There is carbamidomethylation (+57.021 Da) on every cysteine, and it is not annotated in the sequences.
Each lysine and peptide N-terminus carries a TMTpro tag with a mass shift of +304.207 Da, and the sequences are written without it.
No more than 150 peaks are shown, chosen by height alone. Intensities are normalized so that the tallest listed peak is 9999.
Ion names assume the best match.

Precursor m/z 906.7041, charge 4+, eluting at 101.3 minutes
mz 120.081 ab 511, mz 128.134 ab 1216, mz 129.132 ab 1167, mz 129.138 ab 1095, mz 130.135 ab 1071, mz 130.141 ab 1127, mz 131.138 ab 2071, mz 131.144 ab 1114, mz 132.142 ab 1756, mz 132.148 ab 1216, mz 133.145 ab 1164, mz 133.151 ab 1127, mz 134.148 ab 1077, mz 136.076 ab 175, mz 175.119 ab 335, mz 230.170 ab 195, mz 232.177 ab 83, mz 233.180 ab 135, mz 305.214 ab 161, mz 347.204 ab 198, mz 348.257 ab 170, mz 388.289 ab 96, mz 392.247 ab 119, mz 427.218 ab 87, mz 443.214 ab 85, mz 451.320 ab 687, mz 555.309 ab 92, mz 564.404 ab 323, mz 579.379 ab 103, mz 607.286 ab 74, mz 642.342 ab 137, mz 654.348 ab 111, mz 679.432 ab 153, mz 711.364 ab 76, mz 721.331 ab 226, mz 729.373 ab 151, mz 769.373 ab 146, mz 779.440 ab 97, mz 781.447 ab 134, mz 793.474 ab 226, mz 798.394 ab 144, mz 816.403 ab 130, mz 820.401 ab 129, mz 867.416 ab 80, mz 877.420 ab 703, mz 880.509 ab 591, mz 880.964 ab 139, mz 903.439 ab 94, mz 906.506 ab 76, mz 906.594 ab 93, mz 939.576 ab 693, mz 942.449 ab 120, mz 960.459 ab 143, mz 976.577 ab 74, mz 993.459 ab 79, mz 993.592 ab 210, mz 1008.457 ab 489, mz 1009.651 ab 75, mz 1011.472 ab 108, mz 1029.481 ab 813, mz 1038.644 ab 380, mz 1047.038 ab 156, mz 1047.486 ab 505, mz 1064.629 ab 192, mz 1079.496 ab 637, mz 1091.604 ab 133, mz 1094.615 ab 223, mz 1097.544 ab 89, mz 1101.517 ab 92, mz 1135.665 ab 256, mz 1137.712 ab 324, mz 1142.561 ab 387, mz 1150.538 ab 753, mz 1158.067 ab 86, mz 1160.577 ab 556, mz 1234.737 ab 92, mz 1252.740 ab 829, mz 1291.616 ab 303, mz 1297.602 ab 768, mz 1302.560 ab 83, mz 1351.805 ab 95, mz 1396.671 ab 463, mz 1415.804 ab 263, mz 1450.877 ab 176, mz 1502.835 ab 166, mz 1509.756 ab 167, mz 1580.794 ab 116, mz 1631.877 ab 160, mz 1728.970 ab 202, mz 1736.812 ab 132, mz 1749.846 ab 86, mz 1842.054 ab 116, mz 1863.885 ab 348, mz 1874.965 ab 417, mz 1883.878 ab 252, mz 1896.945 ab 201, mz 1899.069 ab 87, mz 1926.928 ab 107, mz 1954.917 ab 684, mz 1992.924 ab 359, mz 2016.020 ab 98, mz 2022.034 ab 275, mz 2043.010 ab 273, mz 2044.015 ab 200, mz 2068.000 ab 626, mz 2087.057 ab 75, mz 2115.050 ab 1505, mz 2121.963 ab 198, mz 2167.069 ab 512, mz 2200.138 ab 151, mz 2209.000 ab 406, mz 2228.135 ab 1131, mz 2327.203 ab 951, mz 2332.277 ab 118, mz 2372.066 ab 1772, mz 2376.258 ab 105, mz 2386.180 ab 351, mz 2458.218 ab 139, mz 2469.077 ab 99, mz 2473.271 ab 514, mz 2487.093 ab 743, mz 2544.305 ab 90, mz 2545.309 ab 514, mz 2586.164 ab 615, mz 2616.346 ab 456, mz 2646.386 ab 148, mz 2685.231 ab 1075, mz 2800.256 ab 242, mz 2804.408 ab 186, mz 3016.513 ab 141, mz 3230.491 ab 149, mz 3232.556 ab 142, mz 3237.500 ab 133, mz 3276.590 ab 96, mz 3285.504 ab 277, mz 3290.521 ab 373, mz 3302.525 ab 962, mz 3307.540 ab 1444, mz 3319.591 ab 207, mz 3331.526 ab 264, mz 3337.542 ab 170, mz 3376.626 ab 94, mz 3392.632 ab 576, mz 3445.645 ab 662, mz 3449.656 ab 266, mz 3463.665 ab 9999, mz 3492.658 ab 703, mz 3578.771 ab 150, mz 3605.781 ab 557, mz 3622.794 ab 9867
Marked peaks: none
Suggested sequence: unassigned
Neutral mass: 3622.787 Da

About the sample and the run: The sample is from Rattus norvegicus. Conditions of this sample: material: hippocampus; time: aged (70 weeks old at start); tmt mix: ethanol gavage and water gavage rats; fraction: 6. For digestion, trypsin was used. The experiment used Q Exactive HF as its mass spectrometer.